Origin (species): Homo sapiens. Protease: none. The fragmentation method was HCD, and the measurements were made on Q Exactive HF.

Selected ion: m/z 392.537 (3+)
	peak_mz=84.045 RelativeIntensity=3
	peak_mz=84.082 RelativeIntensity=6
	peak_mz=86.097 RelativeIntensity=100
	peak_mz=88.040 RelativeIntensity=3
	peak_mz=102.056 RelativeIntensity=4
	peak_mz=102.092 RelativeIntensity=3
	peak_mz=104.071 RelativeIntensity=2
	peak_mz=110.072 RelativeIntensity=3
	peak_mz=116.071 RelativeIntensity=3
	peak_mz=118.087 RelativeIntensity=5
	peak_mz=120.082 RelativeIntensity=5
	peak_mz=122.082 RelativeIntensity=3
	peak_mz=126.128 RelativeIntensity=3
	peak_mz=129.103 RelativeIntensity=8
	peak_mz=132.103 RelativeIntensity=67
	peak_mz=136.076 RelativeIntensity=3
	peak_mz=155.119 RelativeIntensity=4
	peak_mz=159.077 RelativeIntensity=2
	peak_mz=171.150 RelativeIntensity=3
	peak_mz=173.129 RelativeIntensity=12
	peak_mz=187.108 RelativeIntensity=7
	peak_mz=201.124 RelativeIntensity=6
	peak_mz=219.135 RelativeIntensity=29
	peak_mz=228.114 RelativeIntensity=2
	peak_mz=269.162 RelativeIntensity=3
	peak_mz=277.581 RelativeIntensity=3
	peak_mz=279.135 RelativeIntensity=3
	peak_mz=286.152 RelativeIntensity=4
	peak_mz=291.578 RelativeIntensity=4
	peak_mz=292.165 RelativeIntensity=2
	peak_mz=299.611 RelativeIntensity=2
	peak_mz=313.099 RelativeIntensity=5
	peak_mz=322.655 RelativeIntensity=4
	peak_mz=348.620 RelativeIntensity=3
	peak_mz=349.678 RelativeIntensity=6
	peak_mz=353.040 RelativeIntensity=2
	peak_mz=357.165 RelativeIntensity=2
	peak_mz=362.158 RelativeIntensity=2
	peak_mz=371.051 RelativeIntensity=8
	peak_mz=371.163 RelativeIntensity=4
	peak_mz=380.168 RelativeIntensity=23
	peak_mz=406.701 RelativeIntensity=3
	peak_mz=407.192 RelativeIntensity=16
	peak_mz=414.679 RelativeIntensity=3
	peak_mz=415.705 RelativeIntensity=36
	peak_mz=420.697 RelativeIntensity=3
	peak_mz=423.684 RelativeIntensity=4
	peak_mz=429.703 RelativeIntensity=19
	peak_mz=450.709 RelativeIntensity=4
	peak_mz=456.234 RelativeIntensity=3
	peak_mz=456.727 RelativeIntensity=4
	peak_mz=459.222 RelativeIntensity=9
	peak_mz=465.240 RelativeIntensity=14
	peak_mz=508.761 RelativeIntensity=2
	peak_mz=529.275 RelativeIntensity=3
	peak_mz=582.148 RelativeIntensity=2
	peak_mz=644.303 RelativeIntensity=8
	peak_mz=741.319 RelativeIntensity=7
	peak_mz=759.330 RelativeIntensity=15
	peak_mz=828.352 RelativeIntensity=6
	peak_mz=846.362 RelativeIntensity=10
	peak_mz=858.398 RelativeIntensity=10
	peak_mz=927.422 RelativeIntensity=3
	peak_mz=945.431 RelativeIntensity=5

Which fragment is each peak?
y1 +L (132.103) | y2 +S (219.135) | b2 +RE (286.152) | b4 +KD (529.275) | b5 +D (644.303) | b5++ (322.655) | b6 +D (759.330) | b6++ (380.168) | b7 +V (858.398) | b7++ (429.703) | y2-H2O (201.124) | b6-H2O (741.319) | b6-H2O++ (371.163) | b7-H2O++ (420.697) | int(VS) (187.108) | immonium E-H2O (84.045) | immonium K-NH3 (84.082) | immonium L/I (86.097) | immonium D (88.040) | immonium E (102.056)

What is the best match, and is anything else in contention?
REKDDDVVSL 99%